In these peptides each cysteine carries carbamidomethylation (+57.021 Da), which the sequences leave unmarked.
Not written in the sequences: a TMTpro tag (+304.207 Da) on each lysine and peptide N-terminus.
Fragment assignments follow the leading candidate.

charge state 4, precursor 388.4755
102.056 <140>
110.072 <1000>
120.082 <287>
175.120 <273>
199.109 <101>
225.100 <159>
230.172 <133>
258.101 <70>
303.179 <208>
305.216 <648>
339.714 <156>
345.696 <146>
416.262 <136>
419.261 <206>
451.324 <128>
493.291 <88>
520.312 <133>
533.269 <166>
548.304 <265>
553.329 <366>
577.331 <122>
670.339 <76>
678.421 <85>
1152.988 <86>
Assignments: 102.056 (immonium E); 110.072 (immonium H); 175.120 (y_1); 225.100 (internal SH); 303.179 (y_2); 305.216 (cleaved tag); 345.696 (y_5++); 416.262 (y_3); 419.261 (b_1); 493.291 (y_8-H2O++); 520.312 (a_2); 548.304 (b_2); 553.329 (y_4)
Possible identities:
* NEILSHHLQR (0.99)
Elemental formula: C61[13C]7H112N20[15N]2O19 | Error: +5.1 ppm | Cleavages seen: 7 of 9 | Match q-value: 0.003 | Protein: Pleckstrin homology domain containing, family A member 5 (Plekha5, E9Q6H8) | Order not fixed by the main ion series: I3-S5

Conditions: Biological source: Mus musculus. Conditions of this sample: material: medial prefrontal cortex. Proteolytic enzyme: trypsin. Spectrometer: Orbitrap Fusion Lumos.